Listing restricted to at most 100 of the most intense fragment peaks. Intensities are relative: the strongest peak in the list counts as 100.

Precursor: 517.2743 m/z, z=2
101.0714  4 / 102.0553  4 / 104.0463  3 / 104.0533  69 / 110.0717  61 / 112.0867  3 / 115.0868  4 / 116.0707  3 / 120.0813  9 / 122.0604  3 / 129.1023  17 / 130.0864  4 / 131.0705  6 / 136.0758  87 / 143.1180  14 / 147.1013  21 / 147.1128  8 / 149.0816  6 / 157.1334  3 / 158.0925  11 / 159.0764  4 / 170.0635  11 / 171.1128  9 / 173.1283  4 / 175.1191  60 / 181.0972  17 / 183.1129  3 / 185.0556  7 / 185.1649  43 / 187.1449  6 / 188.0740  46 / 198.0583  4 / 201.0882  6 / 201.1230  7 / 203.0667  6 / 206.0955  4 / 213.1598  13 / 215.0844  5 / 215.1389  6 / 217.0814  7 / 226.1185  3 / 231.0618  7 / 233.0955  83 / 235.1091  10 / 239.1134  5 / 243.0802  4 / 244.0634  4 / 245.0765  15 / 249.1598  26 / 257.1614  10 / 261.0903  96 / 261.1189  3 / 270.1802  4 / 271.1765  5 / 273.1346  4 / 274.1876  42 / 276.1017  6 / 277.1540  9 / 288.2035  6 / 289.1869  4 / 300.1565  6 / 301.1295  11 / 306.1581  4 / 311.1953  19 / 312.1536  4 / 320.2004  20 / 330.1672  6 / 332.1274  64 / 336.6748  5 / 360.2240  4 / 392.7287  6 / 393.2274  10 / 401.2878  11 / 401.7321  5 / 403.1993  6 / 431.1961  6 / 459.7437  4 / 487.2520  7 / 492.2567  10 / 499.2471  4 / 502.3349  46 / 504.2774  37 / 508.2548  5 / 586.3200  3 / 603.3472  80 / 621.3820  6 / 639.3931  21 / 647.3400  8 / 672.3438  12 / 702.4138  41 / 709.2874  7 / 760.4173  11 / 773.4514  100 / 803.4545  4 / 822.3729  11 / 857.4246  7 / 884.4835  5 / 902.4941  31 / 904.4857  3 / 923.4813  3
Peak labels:
ion	m/z
y1	175.1191
y2	274.1876
y4	504.2774
y5	603.3472
y6	702.4138
y7	773.4514
y8	902.4941
b2	261.0903
b3	332.1274
b4	431.1961
y1-NH3	158.0925
y2-NH3	257.1614
y4-NH3	487.2520
y5-NH3	586.3200
y8-H2O	884.4835
b2-H2O	243.0802
a2	233.0955
a4	403.1993
AV-CO internal	143.1180
AV internal	171.1128
VT-CO internal	173.1283
VT-H2O internal	183.1129
EA internal	201.0882
VT internal	201.1230
AVV internal	270.1802
EAV internal	300.1565
VTE-H2O internal	312.1536
VTE internal	330.1672
imm E	102.0553
imm M	104.0533
imm R-NH3	112.0867
Proposed peptides:
- MEAVVTEVR, probability 99%
Modifications: none
Calculated mass: 1032.5274 Da
Error: +6.4 ppm
Bonds covered: 7 of 8
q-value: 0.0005
Organism: Chlamydomonas reinhardtii
Order not shown by the fragments: T6-E7

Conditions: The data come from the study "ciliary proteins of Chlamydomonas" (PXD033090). Sample source (organism): Chlamydomonas reinhardtii. Sample details: strain: 21gr (CC-1690, mt+); genotype: wild type; material: cilia. The digesting enzyme was trypsin. MS/MS on Q Exactive HF, fragmentation by HCD.